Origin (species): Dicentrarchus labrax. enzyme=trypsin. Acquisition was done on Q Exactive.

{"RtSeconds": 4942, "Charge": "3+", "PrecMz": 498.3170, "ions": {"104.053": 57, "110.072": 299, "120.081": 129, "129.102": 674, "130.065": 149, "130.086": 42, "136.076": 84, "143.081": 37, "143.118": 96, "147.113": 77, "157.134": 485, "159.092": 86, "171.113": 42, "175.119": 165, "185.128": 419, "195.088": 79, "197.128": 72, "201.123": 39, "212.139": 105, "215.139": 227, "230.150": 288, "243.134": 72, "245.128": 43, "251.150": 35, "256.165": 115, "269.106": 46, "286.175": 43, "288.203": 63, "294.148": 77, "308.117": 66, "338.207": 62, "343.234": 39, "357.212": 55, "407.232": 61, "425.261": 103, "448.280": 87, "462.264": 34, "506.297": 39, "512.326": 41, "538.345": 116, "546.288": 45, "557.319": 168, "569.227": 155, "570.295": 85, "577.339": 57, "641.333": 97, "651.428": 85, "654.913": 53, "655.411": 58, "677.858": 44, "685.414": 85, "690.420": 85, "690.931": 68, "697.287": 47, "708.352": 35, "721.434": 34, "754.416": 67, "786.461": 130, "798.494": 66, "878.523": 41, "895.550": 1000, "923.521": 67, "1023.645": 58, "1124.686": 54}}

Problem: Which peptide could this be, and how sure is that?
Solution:
1. LAALTKPFLLHLR: very high, 99%

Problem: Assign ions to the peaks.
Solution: imm(H) (110.072), imm(F) (120.081), AA internal (143.081), a2 (157.134), y1 (175.119), b2 (185.128), LT-H2O internal (197.128), TK-H2O internal (212.139), LT internal (215.139), TK internal (230.150), PF internal (245.128), LH internal (251.150), b3 (256.165), ALT internal (286.175), y2 (288.203), LTK internal (343.234), AALT internal (357.212), y3 (425.261), y7(2+) (448.280), y8(2+) (512.326), y4 (538.345), y5 (651.428), y11(2+) (654.913), y11(2+) 13C (655.411), PFLLHL internal (721.434), y6 (798.494), y7-NH3 (878.523), y7 (895.550), y8 (1023.645), y9 (1124.686)
Further peaks fit a co-eluting peptide: HGMWGAGLEMHTKPWVR/4 at m/z 499.00, with b2 (195.088), y4 (557.319), b5 (569.227), y5 (685.414), b7 (697.287), y6 (786.461), y7 (923.521)